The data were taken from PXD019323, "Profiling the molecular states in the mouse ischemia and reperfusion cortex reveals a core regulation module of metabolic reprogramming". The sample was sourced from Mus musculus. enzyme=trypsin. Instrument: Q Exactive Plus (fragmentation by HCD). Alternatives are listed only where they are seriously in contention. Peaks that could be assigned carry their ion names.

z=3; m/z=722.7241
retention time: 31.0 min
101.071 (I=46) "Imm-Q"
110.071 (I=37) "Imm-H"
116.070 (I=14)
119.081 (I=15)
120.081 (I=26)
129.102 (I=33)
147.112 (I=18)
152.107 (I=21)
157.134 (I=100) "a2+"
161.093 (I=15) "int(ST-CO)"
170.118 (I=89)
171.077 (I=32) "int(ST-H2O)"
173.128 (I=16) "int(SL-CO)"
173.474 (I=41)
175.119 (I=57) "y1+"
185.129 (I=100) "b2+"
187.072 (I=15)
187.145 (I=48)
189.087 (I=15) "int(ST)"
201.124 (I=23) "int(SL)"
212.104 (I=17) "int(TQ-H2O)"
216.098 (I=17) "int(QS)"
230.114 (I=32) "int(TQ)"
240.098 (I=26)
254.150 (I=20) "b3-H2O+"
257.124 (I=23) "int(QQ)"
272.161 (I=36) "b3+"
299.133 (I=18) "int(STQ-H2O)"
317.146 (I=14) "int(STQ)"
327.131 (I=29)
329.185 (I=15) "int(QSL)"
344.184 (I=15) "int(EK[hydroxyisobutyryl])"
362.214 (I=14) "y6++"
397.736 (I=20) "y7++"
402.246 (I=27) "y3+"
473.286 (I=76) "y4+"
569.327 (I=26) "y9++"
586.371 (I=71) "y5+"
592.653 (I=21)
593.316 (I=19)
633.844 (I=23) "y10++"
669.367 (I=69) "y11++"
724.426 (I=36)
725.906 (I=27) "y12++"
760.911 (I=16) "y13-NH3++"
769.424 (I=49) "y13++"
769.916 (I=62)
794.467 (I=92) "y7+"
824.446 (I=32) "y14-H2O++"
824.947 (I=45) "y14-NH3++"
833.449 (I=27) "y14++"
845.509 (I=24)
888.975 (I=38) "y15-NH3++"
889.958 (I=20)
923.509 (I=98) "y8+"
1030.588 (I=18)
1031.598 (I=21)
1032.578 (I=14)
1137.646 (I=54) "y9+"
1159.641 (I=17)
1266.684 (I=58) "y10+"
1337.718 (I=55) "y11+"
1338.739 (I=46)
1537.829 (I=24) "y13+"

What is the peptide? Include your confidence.
LASTQQSLAEK[hydroxyisobutyryl]EAHLANLR (0.90)

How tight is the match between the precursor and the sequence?
The calculated m/z comes out at 722.7220, for an error of +3.0 ppm.